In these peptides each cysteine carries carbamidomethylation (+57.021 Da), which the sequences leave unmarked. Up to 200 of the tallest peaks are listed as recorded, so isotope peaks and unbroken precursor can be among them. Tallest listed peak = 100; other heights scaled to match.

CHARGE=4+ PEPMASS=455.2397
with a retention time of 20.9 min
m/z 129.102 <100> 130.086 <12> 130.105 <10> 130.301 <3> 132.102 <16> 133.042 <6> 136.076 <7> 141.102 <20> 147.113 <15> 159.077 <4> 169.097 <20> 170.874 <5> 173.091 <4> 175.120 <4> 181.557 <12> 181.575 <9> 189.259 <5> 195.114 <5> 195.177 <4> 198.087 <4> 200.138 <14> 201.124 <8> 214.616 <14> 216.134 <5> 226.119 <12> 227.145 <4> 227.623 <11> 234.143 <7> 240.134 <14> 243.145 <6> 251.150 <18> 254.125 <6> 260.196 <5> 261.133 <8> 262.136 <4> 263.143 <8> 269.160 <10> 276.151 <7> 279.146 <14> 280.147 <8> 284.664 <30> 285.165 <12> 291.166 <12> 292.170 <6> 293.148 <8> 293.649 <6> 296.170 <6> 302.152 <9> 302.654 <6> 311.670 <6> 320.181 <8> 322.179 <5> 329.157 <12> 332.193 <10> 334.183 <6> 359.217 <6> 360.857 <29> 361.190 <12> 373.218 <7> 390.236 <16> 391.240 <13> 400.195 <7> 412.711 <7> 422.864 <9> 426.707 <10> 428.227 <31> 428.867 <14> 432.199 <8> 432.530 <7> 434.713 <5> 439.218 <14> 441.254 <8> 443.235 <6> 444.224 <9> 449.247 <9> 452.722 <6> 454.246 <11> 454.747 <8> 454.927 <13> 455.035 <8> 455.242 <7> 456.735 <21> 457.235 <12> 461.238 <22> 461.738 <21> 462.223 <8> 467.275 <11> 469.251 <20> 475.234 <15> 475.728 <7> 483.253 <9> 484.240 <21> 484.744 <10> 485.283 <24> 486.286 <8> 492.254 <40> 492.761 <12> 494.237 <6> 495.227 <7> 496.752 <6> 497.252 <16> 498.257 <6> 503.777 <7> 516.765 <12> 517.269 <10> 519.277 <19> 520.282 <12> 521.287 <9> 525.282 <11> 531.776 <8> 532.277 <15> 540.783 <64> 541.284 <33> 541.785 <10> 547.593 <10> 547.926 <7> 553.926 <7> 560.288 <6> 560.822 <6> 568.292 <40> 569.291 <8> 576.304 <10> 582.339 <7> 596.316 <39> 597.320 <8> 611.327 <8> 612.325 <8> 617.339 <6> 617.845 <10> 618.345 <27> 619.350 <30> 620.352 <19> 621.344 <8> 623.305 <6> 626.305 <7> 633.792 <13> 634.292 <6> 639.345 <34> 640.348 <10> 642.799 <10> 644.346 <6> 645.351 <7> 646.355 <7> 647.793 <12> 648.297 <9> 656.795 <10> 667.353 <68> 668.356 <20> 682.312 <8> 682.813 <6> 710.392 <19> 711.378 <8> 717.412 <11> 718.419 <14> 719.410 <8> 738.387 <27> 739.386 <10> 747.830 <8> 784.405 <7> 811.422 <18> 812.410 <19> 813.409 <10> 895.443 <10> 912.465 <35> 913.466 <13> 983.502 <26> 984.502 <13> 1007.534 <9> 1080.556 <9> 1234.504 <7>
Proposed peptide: VGRDPAAAPATGNRNTHL, very strong
Modified residues: none | Elemental formula: C75H124N28O25 | Mass error: +0.2 ppm | Backbone bonds with an ion: 10 of 17 | Order not shown by the fragments: V1-D4, G12-T16
Ion assignments:
132.102: y1
269.160: y2
811.422: y7
912.465: y8
983.502: y9
492.254: y9++
1080.556: y10
540.783: y10++
360.857: y10+++
576.304: y11++
428.227: b4
214.616: b4++
525.282: b5
263.143: b5++
596.316: b6
667.353: b7
334.183: b7++
738.387: b8
1007.534: b11
251.150: y2-H2O
311.670: y5-H2O++
895.443: y8-NH3
483.253: y9-H2O++
531.776: y10-H2O++
296.170: b3-NH3
129.102: a2
710.392: a8
455.242: prec++++
240.134: int. PAA
329.157: int. GRD
130.105: a2 isotope
361.190: y10+++ isotope
541.284: y10++ isotope
541.785: y10++ 2nd isotope
597.320: b6 isotope
668.356: b7 isotope
739.386: b8 isotope
913.466: y8 isotope
984.502: y9 isotope

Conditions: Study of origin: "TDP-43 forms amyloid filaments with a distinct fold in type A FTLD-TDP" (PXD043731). The analysed material came from Homo sapiens. Cleaved with chymotrypsin. Instrument and fragmentation method: Orbitrap Eclipse, HCD.